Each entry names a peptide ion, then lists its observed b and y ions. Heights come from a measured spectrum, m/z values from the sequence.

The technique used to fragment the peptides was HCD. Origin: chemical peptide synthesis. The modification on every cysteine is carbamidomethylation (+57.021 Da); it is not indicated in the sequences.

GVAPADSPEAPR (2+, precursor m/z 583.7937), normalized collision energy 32
157.097 | 0.22 b2
175.119 | 0.01 y1
228.134 | 0.08 b3
272.172 | 0.04 y2
325.187 | 0.01 b4
328.672 | 0.01 y6^2
343.209 | 0.05 y3
386.185 | 0.01 y7^2
396.224 | 0.01 b5
470.230 | 1.00 y9^2
472.251 | 0.01 y4
505.749 | 0.18 y10^2
511.251 | 0.01 b6
569.304 | 0.23 y5
598.283 | 0.01 b7
656.336 | 0.23 y6
771.363 | 0.27 y7
824.378 | 0.01 b9
842.400 | 0.21 y8
895.416 | 0.01 b10
939.453 | 0.33 y9
992.468 | 0.01 b11
1010.490 | 0.04 y10

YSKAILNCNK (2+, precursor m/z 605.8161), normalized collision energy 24
147.113 | 0.06 y1
251.103 | 0.11 b2
261.156 | 0.07 y2
379.198 | 0.22 b3
421.186 | 0.12 y3
450.235 | 0.38 b4
475.742 | 0.01 b8^2
480.768 | 1.00 y8^2
524.284 | 0.54 y9^2
532.763 | 0.01 b9^2
535.229 | 0.35 y4
563.319 | 0.37 b5
648.313 | 0.70 y5
676.403 | 0.19 b6
761.397 | 0.54 y6
790.446 | 0.04 b7
832.435 | 0.79 y7
950.476 | 0.03 b8
960.530 | 0.13 y8
1047.562 | 0.04 y9
1064.519 | 0.05 b9

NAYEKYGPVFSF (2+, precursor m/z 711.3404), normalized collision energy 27
166.086 | 0.36 y1
186.087 | 0.52 b2
253.118 | 1.00 y2
349.151 | 0.45 b3
400.187 | 0.26 y3
413.690 | 0.01 b7^2
462.217 | 0.07 b8^2
478.193 | 0.15 b4
499.255 | 0.01 y4
511.751 | 0.08 b9^2
585.285 | 0.06 b10^2
596.308 | 0.14 y5
606.288 | 0.06 b5
618.800 | 0.05 y10^2
628.801 | 0.04 b11^2
653.329 | 0.10 y6
654.319 | 0.03 y11^2
769.352 | 0.11 b6
816.393 | 0.08 y7
826.373 | 0.15 b7
923.426 | 0.01 b8
944.488 | 0.20 y8
1022.494 | 0.41 b9
1073.530 | 0.33 y9
1169.563 | 0.23 b10
1236.594 | 0.42 y10
1256.595 | 0.03 b11
1307.631 | 0.01 y11

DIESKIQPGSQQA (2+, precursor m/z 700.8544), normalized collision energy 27
218.114 | 0.12 y2
229.118 | 0.14 b2
346.172 | 0.03 y3
358.161 | 0.09 b3
433.204 | 0.01 y4
445.193 | 0.06 b4
484.756 | 0.01 b9^2
490.226 | 0.01 y5
528.272 | 0.01 b10^2
573.288 | 0.07 b5
586.799 | 0.01 y11^2
587.278 | 1.00 y6
592.301 | 0.01 b11^2
656.331 | 0.06 b12^2
686.372 | 0.15 b6
715.337 | 0.05 y7
814.430 | 0.47 b7
828.421 | 0.01 y8
911.483 | 0.02 b8
956.516 | 0.03 y9
968.505 | 0.03 b9
1043.548 | 0.07 y10
1055.537 | 0.05 b10
1172.591 | 0.06 y11
1183.595 | 0.06 b11

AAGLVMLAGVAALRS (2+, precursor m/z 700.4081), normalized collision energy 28
106.050 | 0.09 y1
143.081 | 0.11 b2
200.103 | 0.28 b3
313.187 | 0.54 b4
375.235 | 0.14 y3
412.255 | 0.43 b5
446.272 | 0.19 y4
517.309 | 0.28 y5
543.296 | 0.25 b6
616.378 | 0.11 y6
656.380 | 0.19 b7
673.399 | 0.90 y7
727.417 | 0.17 b8
744.436 | 0.72 y8
857.520 | 0.46 y9
883.507 | 0.12 b10
954.544 | 0.12 b11
988.561 | 1.00 y10
1087.629 | 0.47 y11

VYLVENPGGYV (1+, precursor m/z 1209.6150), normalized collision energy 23
263.139 | 0.02 b2
376.223 | 0.08 b3
475.292 | 0.06 b4
492.245 | 1.00 y5
604.334 | 0.07 b5
606.288 | 0.36 y6
718.377 | 0.45 b6
735.331 | 0.16 y7
815.430 | 0.06 b7
834.399 | 0.08 y8
872.451 | 0.07 b8
929.473 | 0.15 b9
947.483 | 0.08 y9
1092.536 | 0.45 b10
1110.547 | 0.02 y10

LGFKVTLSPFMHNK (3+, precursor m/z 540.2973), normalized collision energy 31
147.113 | 0.12 y1
171.113 | 0.13 b2
261.156 | 0.19 y2
265.131 | 0.02 y4^2
318.181 | 0.02 b3
323.700 | 0.03 b6^2
338.665 | 0.02 y5^2
380.242 | 0.02 b7^2
387.192 | 1.00 y6^2
398.215 | 0.26 y3
423.758 | 0.05 b8^2
430.708 | 0.23 y7^2
446.276 | 0.05 b4
472.284 | 0.04 b9^2
487.250 | 0.02 y8^2
529.255 | 0.35 y4
537.774 | 0.02 y9^2
545.345 | 0.08 b5
587.308 | 0.02 y10^2
646.392 | 0.28 b6
651.355 | 0.06 y11^2
676.324 | 0.35 y5
679.868 | 0.01 b12^2
724.890 | 0.04 y12^2
736.890 | 0.02 b13^2
753.400 | 0.13 y13^2
759.476 | 0.24 b7
773.376 | 0.78 y6
846.508 | 0.20 b8
860.408 | 0.19 y7
973.492 | 0.03 y8
1074.540 | 0.08 y9
1090.630 | 0.01 b10
1173.609 | 0.03 y10
1221.670 | 0.01 b11

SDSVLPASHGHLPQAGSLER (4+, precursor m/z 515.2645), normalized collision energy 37
175.119 | 0.23 y1
203.066 | 0.58 b2
290.098 | 0.13 b3
304.162 | 0.05 y2
380.701 | 0.01 y7^2
389.167 | 0.03 b4
417.246 | 0.09 y3
429.227 | 0.49 y8^2
485.769 | 0.02 y9^2
487.252 | 0.02 y14^3
504.278 | 0.12 y4
519.602 | 0.15 y15^3
554.299 | 0.02 y10^2
557.297 | 0.04 y16^3
561.299 | 0.41 y5
582.810 | 0.04 y11^2
632.336 | 0.62 y6
651.339 | 0.10 y12^2
670.341 | 0.02 b7
694.855 | 0.13 y13^2
730.374 | 0.13 y14^2
757.373 | 0.01 b8
760.395 | 0.22 y7
778.900 | 0.47 y15^2
835.442 | 0.06 y16^2
857.448 | 1.00 y8
970.532 | 0.16 y9
1107.591 | 0.09 y10
1164.612 | 0.17 y11
1301.671 | 0.01 y12
1459.740 | 0.01 y14

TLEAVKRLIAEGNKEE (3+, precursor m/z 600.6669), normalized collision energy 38
148.060 | 0.16 y1
215.139 | 1.00 b2
277.103 | 0.04 y2
344.182 | 0.17 b3
399.745 | 0.03 b7^2
405.198 | 0.20 y3
415.219 | 0.07 b4
456.287 | 0.02 b8^2
512.829 | 0.01 b9^2
514.287 | 0.01 b5
519.241 | 0.02 y4
548.348 | 0.01 b10^2
576.262 | 0.08 y5
579.809 | 0.02 y10^2
612.869 | 0.01 b11^2
641.380 | 0.03 b12^2
642.382 | 0.01 b6
643.857 | 0.05 y11^2
693.391 | 0.07 y12^2
698.401 | 0.03 b13^2
705.305 | 0.03 y6
728.910 | 0.12 y13^2
762.449 | 0.02 b14^2
793.431 | 0.17 y14^2
798.483 | 0.01 b7
849.973 | 0.01 y15^2
889.426 | 0.01 y8
911.567 | 0.01 b8
1002.510 | 0.01 y9
1024.651 | 0.02 b9
1095.688 | 0.01 b10
1158.611 | 0.02 y10
1224.731 | 0.01 b11
1281.753 | 0.01 b12
1286.706 | 0.01 y11
1395.795 | 0.01 b13